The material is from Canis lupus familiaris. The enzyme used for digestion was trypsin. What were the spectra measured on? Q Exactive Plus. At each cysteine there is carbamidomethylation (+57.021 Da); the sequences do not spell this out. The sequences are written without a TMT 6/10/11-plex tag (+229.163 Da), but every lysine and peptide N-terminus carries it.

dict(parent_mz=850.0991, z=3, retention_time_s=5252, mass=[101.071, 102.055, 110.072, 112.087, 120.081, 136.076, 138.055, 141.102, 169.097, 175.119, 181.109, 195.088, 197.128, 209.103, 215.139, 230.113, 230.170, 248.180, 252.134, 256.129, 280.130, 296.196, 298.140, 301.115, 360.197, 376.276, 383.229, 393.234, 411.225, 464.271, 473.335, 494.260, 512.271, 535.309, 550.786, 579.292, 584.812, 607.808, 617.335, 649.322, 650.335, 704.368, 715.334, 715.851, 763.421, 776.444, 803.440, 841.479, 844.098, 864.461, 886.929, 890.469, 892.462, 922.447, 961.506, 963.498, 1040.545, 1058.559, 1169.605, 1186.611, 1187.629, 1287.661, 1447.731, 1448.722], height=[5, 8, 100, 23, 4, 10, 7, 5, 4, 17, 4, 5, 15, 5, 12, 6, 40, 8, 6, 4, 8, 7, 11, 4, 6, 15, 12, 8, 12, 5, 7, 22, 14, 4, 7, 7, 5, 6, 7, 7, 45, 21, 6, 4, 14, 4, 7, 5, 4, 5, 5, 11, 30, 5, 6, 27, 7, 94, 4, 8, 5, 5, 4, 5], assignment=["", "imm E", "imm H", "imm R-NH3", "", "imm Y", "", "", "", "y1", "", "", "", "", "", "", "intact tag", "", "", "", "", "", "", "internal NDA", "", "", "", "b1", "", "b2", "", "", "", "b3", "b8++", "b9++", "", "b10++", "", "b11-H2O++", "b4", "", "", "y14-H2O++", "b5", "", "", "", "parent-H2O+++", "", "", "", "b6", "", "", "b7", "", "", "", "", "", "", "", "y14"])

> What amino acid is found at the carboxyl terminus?
R, that is, arginine.

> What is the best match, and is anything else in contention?
YAAN(deam)IEAHGGTNINDAM(ox)LTAVR (0.99)